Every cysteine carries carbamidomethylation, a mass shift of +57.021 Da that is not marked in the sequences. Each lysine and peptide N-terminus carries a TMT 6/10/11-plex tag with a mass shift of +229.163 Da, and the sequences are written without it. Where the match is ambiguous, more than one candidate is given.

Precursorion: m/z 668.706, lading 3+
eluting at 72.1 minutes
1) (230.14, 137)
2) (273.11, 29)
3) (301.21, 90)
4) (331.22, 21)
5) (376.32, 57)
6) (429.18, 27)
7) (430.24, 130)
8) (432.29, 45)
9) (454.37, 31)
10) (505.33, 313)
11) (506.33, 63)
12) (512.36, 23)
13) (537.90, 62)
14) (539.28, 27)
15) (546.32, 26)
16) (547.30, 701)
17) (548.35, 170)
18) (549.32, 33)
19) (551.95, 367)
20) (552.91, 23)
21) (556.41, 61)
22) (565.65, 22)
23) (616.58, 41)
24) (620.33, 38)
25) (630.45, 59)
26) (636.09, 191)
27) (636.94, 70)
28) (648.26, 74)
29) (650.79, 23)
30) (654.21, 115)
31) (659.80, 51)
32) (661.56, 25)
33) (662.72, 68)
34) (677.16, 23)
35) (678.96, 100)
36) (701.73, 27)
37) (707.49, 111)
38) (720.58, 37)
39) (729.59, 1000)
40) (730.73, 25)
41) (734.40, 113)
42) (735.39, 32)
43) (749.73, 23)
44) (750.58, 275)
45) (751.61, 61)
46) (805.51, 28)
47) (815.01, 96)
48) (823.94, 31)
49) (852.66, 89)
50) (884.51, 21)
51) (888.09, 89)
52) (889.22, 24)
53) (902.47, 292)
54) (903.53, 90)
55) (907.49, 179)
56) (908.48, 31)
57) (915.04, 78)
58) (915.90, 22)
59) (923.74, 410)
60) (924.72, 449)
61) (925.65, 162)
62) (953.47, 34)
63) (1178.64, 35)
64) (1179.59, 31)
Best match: AMDTPKPAGGDEK
Confidence: 0.99
Alternative assignments: none in contention
PTMs: only the fixed ones
Molecular formula: C78[13C]12H149N18[15N]3O27S
Monoisotopic mass: 2003.0966 Da
Explained intensity: 59%
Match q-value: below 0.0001
From protein: Proliferation marker protein Ki-67 (MKI67, P46013)
Location: 2265-2277
Residues the ladder does not order: P5-K6
Identified fragments: b1 at 301.21, y1 at 376.32, b2 at 432.29, y2 at 505.33, y2 iso1 at 506.33, b3 at 547.30, b3 iso1 at 548.35, b6++ at 551.95, y3 at 620.33, b8++ at 636.09, b4 at 648.26, y9++ at 678.96, y10++ at 729.59, y5 at 734.40, y5 iso1 at 735.39, b11++ at 750.58, y6 at 805.51, b12++ at 815.01, y12++ at 852.66, y7-H2O at 884.51, y7 at 902.47, y7 iso1 at 903.53

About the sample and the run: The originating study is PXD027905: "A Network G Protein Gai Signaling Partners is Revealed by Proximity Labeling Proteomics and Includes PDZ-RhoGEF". The sample derives from Homo sapiens. Protein cleavage by trypsin. Acquired on Orbitrap Fusion with CID. Fragment tolerance: 0.5 m/z.